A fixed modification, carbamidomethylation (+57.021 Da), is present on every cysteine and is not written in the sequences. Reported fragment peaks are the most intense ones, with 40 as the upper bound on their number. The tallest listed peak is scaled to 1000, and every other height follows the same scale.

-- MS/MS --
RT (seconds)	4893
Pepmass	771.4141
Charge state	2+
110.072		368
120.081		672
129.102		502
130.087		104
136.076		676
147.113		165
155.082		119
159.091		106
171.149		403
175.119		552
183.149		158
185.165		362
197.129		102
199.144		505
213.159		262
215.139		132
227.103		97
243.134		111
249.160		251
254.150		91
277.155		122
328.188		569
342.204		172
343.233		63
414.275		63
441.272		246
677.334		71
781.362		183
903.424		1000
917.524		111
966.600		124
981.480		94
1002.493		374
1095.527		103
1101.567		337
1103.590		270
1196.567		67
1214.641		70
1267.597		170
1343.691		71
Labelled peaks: 175.12 y1 +R, 677.33 y5, 903.42 y7 +PE, 1002.49 y8 +V, 1101.57 y9 +V, 1214.64 y10 +I, 1343.69 y11 +E, 199.14 b2 +VV, 328.19 b3 +E, 441.27 b4 +I, 171.15 a2, 185.17 internal IV-28, 197.13 internal VP, 213.16 internal IV, 215.14 internal EI-28, 227.10 internal PE, 243.13 internal EI, 342.20 internal VEI
ID: VVEIVVPELEEMR (0.99)
Chemical formula: C68H116N16O22S
Theoretical neutral mass: 1540.8171 Da
Error: -2.2 ppm
Explained intensity: 54%
Observed mass: 1540.814 Da
Order not shown by the fragments: P7-E8, L9-M12

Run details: Organism: Arabidopsis thaliana. The sample: strain: Col-0; material: roots; treatment: naphthyl acetic acid; dose: 5 µM; time: 3 days after treatment (17 days growth); medium: 0.3x Murashige and Skoog, 1% sucrose, liquid; extract: anti-GFP co-immunoprecipitation of crosslinked microsomes. The proteins were cleaved with trypsin. Acquisition was done on Q Exactive.